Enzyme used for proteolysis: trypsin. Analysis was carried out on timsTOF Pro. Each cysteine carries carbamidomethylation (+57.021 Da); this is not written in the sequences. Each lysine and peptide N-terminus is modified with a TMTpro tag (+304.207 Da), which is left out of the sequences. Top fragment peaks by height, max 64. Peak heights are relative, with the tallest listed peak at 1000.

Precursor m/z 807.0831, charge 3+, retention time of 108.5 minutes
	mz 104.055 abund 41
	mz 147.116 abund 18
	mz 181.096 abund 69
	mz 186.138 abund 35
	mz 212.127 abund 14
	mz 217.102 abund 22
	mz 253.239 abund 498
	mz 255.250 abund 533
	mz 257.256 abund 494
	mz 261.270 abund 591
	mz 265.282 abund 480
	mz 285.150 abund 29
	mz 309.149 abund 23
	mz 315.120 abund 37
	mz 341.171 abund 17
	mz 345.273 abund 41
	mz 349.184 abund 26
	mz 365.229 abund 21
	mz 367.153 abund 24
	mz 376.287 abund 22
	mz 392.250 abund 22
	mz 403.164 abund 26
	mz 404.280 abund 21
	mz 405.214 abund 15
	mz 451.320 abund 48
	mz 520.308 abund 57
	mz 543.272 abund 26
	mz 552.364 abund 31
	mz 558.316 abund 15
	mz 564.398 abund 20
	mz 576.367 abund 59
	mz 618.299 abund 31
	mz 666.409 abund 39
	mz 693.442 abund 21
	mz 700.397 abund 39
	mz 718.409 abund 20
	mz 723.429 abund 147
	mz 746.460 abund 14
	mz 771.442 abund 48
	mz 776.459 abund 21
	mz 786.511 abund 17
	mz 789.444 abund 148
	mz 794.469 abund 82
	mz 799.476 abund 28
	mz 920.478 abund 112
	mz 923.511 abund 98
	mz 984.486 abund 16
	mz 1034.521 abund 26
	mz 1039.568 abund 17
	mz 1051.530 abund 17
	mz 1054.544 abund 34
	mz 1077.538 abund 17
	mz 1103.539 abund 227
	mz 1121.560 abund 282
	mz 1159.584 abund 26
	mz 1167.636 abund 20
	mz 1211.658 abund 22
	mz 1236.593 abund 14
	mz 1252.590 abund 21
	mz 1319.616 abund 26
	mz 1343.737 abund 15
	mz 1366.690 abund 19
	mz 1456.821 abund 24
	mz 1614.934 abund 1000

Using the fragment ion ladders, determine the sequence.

Precursor m/z = 807.0831, charge = 3+, neutral mass = 2418.227 Da.

y series | from C-terminus | start H2O + H+ (19.018):
y1 451.320: +432.302 = K(+304.21)
y2 552.364: +101.044 = T
y3 666.409: +114.045 = N
y4 723.429: +57.020 = G
y5 794.469: +71.040 = A
y6 923.511: +129.042 = E
y7 1054.544: +131.033 = M
y8 1167.636: +113.092 = L/I
Last y ion to whole peptide (MH+): 1251.60 = an unread stretch

b ladder as read from the N-terminus, with a proton (1.007) as the base:
b1 392.250: +391.243 = S with the terminal +304.21
b2 520.308: +128.058 = Q
b4 718.409: +198.101 = a mass that would fit P + T
b5 789.444: +71.035 = A
b6 920.478: +131.034 = M
b7 1034.521: +114.043 = N
b8 1121.560: +87.039 = S
b9 1252.590: +131.030 = M

These singly charged ions give only part of the sequence: SQ[198.101 Da]AMNSMLMEAGNTK. L is written for L/I.

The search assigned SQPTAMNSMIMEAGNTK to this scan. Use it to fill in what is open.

- PT: calculated 198.100, observed 198.101
The peptide's calculated mass is 2418.220 Da.

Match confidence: 0.99
Labelled peaks: 104.055 -> Imm-M | 392.250 -> b1 | 451.320 -> y1 | 520.308 -> b2 | 552.364 -> y2 | 666.409 -> y3 | 700.397 -> b4-H2O | 718.409 -> b4 | 723.429 -> y4 | 771.442 -> b5-H2O | 776.459 -> y5-H2O | 789.444 -> b5 | 794.469 -> y5 | 920.478 -> b6 | 923.511 -> y6 | 1034.521 -> b7 | 1054.544 -> y7 | 1103.539 -> b8-H2O | 1121.560 -> b8 | 1167.636 -> y8 | 1252.590 -> b9